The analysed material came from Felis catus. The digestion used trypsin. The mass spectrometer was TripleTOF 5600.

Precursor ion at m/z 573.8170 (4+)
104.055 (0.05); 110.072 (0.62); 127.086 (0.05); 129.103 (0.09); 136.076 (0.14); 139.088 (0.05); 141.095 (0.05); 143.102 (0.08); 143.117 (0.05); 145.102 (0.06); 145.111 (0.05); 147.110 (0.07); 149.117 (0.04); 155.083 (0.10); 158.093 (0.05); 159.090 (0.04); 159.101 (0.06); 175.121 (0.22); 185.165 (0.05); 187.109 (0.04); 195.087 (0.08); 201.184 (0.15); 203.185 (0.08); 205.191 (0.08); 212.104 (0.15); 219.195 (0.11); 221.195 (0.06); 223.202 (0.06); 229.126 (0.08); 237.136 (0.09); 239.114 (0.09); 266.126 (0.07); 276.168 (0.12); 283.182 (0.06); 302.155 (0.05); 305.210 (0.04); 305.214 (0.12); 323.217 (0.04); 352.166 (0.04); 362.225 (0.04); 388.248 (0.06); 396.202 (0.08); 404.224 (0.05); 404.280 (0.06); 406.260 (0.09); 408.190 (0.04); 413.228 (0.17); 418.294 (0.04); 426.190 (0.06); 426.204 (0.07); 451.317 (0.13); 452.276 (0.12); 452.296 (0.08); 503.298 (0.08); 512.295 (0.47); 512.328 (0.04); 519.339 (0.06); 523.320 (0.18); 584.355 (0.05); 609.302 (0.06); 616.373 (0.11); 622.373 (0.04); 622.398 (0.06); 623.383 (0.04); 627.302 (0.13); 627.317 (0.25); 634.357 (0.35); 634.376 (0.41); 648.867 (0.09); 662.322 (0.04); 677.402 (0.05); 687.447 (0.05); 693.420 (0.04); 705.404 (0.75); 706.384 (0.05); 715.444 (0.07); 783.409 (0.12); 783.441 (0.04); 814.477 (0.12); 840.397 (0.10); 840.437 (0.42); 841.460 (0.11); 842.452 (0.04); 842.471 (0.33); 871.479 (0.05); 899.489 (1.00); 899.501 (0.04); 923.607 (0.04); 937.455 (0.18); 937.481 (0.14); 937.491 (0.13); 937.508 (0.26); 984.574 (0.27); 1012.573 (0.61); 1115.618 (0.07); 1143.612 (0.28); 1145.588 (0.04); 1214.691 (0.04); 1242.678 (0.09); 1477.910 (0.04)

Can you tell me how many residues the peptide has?
Residue count: 19.

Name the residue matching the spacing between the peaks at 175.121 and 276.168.
Delta = 101.047; match: threonine (T) (residue mass 101.048).

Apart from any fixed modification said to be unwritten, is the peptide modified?
Yes. Modification list: an iTRAQ 8-plex tag on the N-terminus.

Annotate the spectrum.
y1 (175.121) | y2 (276.168) | y3 (413.228) | y4 (512.295) | y5 (627.317) | y7 (783.409) | y8 (840.437) | y9 (937.481) | b1 (406.260) | b2 (519.339) | b3 (634.376) | b4 (705.404) | b5 (842.471) | b6 (899.489) | b7 (1012.573) | b8 (1143.612) | b9 (1242.678) | y1-NH3 (158.093) | y3-NH3 (396.202) | y5-H2O (609.302) | b3-H2O (616.373) | a5 (814.477) | a7 (984.574) | a8 (1115.618) | a9 (1214.691) | int(PG-CO) (127.086) | int(PG) (155.083) | int(HG) (195.087) | int(PGG) (212.104) | int(VH) (237.136) | int(HT) (239.114) | int(AHG) (266.126) | int(GLM) (302.155) | Imm-M (104.055) | Imm-H (110.072) | cleaved tag (305.214)

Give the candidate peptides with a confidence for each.
[iTRAQ8plex]-TIDAHGLMVLPGGVDVHTR (prob. 99%)

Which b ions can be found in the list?
b1, b2, b3, b4, b5, b6, b7, b8 and b9.

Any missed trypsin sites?
Zero missed sites.